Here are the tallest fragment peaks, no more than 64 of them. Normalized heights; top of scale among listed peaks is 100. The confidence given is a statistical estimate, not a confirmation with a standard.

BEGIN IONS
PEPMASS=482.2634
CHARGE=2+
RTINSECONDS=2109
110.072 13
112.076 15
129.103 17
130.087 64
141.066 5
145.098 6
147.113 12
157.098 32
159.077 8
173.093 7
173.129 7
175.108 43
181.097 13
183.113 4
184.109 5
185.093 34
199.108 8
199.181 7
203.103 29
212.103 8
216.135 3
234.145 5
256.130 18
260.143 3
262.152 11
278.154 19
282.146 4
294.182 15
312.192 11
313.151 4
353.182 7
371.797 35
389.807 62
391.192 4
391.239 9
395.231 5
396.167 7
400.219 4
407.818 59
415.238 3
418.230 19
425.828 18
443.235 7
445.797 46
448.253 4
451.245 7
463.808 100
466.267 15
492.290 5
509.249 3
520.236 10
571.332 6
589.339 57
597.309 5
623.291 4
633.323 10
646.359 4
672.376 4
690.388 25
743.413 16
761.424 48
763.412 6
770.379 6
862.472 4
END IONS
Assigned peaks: 147.11 is y1, 278.15 is y2, 391.24 is y3, 492.29 is y4, 589.34 is y5, 690.39 is y6, 761.42 is y7, 862.47 is y8, 203.10 is b2, 129.10 is y1-H2O, 130.09 is y1-NH3, 260.14 is y2-H2O, 571.33 is y5-H2O, 672.38 is y6-H2O, 743.41 is y7-H2O, 185.09 is b2-H2O, 256.13 is b3-H2O, 175.11 is a2, 294.18 is PTI-H2O internal, 312.19 is PTI internal, 443.24 is PTIM internal
Peptide matches:
#1 TTATPTIMK (almost certain, 99%)
Modified residues: none; Chemical formula: C41H74N10O14S; Monoisotopic mass: 962.5107 Da; Precursor mass error: +1.6 ppm; Precursor neutral mass: 962.512 Da

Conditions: The analysed material came from Homo sapiens. The technique used to fragment the peptides was HCD.